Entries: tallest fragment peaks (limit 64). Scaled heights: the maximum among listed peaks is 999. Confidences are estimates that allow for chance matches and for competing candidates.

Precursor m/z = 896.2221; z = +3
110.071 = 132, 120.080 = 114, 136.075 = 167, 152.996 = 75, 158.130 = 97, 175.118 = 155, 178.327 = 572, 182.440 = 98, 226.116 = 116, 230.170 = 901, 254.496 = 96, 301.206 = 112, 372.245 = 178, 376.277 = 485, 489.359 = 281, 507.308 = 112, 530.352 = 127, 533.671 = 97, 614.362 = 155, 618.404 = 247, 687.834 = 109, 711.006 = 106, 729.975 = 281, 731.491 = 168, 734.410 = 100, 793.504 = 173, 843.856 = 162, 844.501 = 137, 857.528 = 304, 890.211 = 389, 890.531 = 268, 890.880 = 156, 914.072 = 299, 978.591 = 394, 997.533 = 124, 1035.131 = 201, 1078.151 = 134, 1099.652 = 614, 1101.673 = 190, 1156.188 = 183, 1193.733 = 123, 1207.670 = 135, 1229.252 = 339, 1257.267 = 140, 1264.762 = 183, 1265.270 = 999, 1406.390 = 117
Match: (+229.16)-AALEK(+229.16)QEK(+229.16)QLELEIK(+229.16) (prob. 0.99)
PTMs: a TMT 6/10/11-plex tag on the N-terminus, a TMT 6/10/11-plex tag on K5, a TMT 6/10/11-plex tag on K8 and a TMT 6/10/11-plex tag on K15
Chemical formula: C110[13C]16H216N24[15N]4O34
Calculated monoisotopic mass: 2685.6452 Da
Precursor mass error: -0.3 ppm
Explained intensity: 52%
Bonds covered: 11 of 14
Protein match: Charged multivesicular body protein 2b (CHMP2B, Q9UQN3)
Residues: 33-47
Peaks accounted for: 230.170: tag ion | 1099.652: b(13)++ | 376.277: y(1)+ | 978.591: b(11)++ | 890.211: prec-H2O+++ | 857.528: b(9)++ | 914.072: b(10)++ | 729.975: y(8)++ | 489.359: y(2)+ | 618.404: y(3)+ | 1035.131: b(12)++ | 1101.673: y(7)+ | 1156.188: b(14)++ | 372.245: b(2)+ | 793.504: b(8)++ | 731.491: y(4)+ | 614.362: b(4)+ | 1193.733: y(14)++ | 301.206: b(1)+

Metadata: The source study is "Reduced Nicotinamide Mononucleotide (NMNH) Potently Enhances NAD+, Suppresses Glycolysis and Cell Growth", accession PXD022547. The sample originates from Homo sapiens. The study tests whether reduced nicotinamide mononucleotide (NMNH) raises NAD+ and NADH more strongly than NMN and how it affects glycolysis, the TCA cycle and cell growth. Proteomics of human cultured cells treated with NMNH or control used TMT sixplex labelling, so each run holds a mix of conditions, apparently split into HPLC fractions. Proteins extracted in 8 M urea, reduced, alkylated, trypsin digested 14 h, TMT sixplex labelled, pooled, desalted, HPLC fractionated; nano-LC-MS/MS on Orbitrap Fusion Lumos in data-dependent acquisition. Conditions of this sample: material: cultured cells. Proteins were subjected to digestion with trypsin. Acquisition details: instrument Orbitrap Fusion Lumos, fragmentation HCD.